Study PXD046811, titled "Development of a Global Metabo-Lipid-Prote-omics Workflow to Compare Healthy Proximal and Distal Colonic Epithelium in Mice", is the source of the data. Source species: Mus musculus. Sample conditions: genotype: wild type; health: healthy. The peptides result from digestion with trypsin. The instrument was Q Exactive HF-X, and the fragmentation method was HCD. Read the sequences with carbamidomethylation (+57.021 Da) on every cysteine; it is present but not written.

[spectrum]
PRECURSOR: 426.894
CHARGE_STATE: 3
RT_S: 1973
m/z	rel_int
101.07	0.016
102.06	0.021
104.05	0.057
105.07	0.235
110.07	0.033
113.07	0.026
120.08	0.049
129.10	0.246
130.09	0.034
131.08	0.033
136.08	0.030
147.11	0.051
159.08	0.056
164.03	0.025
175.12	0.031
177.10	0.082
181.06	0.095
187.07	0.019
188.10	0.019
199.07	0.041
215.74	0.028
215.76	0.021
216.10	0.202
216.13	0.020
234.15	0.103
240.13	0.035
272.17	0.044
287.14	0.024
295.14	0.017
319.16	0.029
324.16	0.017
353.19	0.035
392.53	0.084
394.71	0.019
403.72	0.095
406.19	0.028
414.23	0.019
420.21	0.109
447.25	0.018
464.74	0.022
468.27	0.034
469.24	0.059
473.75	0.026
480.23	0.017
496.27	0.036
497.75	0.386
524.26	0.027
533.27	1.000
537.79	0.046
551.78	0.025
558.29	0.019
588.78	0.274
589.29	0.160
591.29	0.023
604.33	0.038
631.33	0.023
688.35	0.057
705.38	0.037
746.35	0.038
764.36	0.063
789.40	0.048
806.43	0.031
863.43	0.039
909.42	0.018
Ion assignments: 147.11: y1+; 319.16: y3+; 447.25: y4+; 473.75: y8++; 537.79: y9++; 591.29: b5+; 129.10: y1-H2O+; 130.09: y1-NH3+; 558.29: y5-NH3+; 464.74: y8-H2O++; 287.14: b5-H2O++; 177.10: a2+; 101.07: imm Q; 102.06: imm E; 120.08: imm F
Candidates, best first:
* GFKEEIQKGDK [fairly high]
Mods: none; Share of listed intensity explained: 15%; Bonds covered: 6 of 10; From protein: Bcl-2-associated transcription factor 1 (Bclaf1, Q8K019)
Probably mixed in: TGEKVCALGESK (3+, m/z 426.88): 159.08: b2+; 234.15: y2+; 420.21: y4+; 604.33: y6+; 746.35: b7+; 764.36: y7+; 863.43: y8+